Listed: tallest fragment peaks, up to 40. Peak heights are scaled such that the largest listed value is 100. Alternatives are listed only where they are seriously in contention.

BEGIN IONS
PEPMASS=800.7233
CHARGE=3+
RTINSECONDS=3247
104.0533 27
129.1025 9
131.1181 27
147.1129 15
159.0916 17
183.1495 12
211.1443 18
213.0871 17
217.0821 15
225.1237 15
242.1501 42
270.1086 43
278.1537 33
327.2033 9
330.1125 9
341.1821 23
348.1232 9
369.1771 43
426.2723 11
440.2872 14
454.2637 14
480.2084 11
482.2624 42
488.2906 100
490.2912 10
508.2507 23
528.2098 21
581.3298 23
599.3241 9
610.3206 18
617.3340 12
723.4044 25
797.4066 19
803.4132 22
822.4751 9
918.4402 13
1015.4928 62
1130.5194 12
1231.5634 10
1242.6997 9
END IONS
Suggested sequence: IQPGDVLVTDMTDPDWEPIMK (99%)
Molecular formula: C106H166N24O35S2
Calculated mass: 2399.1389 Da
Peak assignments: 147.11 -> y1, 278.15 -> y2, 488.29 -> y4, 617.33 -> y5, 803.41 -> y6, 918.44 -> y7, 1015.49 -> y8, 508.25 -> y8++, 1130.52 -> y9, 1231.56 -> y10, 242.15 -> b2, 610.32 -> b6, 723.40 -> b7, 822.48 -> b8, 129.10 -> y1-H2O, 599.32 -> y5-H2O, 225.12 -> b2-NH3, 183.15 -> internal PI-CO, 211.14 -> internal PI, 213.09 -> internal DP, 217.08 -> internal TD, 270.11 -> internal PGD, 330.11 -> internal TDM-H2O, 348.12 -> internal TDM, 369.18 -> internal PGDV, 482.26 -> internal PGDVL, 528.21 -> internal PDWE, 581.33 -> internal PGDVLV, 104.05 -> Imm-M, 159.09 -> Imm-W

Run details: Protease used: trypsin. Instrument = Q Exactive.